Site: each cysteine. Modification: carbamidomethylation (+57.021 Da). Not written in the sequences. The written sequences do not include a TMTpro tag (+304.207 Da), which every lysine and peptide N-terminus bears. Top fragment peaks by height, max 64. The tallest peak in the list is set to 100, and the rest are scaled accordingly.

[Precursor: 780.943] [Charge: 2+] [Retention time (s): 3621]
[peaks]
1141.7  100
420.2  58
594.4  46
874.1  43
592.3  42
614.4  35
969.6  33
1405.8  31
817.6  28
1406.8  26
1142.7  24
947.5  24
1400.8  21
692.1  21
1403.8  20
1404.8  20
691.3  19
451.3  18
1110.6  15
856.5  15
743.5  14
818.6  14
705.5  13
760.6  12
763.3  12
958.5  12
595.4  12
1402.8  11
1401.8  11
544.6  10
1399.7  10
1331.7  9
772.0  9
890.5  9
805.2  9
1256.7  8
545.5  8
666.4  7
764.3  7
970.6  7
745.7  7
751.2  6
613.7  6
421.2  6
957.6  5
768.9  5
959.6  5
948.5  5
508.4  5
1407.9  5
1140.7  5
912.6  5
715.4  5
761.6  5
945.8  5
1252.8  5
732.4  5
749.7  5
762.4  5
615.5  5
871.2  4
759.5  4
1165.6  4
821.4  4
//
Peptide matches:
1. N[Deamidated]GDILEYK 99%
Mods: deamidation on N1
Elemental formula: C58[13C]14H115N11[15N]4O22
Calculated mass: 1559.8692 Da
Cleavages seen: 6 of 7
Organism: Homo sapiens
Precursor neutral mass: 1559.871 Da
Annotated peaks: [(420.2, "b1+"), (421.2, "b1+ M+1"), (451.3, "y1+"), (592.3, "b3+"), (614.4, "y2+"), (615.5, "y2+ M+1"), (705.5, "b4+"), (743.5, "y3+"), (772.0, "p-H2O++"), (856.5, "y4+"), (947.5, "b6+"), (948.5, "b6+ M+1"), (969.6, "y5+"), (970.6, "y5+ M+1"), (1110.6, "b7+"), (1141.7, "y7+"), (1142.7, "y7+ M+1")]

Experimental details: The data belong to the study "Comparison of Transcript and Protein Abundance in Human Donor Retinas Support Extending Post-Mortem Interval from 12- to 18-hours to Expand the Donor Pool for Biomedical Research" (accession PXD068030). organism=Homo sapiens. Proteins were cut into peptides with trypsin. Mass spectrometer Orbitrap Eclipse, fragmentation CID. Fragments were measured at unit resolution, so match them within 0.5 m/z.